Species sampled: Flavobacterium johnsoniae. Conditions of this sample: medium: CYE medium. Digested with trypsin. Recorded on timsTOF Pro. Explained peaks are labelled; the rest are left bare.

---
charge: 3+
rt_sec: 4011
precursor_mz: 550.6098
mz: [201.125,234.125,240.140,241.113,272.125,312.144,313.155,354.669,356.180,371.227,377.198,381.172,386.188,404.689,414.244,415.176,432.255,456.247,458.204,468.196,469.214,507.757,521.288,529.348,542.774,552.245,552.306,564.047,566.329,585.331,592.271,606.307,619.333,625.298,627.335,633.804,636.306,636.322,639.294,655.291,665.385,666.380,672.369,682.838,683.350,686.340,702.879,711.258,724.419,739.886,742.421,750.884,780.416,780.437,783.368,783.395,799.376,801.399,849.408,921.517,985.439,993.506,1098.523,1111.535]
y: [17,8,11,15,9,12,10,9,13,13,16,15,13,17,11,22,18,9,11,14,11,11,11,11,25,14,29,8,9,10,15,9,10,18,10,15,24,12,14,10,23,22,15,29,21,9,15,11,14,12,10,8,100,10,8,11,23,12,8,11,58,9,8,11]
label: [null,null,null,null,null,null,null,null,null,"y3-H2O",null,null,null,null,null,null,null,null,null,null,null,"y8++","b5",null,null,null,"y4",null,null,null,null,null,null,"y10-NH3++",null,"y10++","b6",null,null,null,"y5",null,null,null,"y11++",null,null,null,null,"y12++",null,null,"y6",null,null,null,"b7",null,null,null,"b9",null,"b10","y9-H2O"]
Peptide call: NGLVHN[+0.9840]YADLYELK
Posterior probability: 95%
Chemical formula: C75H112N18O24; Mass error: -1.3 ppm; Share of listed intensity explained: 38%; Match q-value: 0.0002; Organism: Flavobacterium johnsoniae; Neutral mass: 1648.808 Da; Residues the ladder does not order: N1-G2, Y11-K14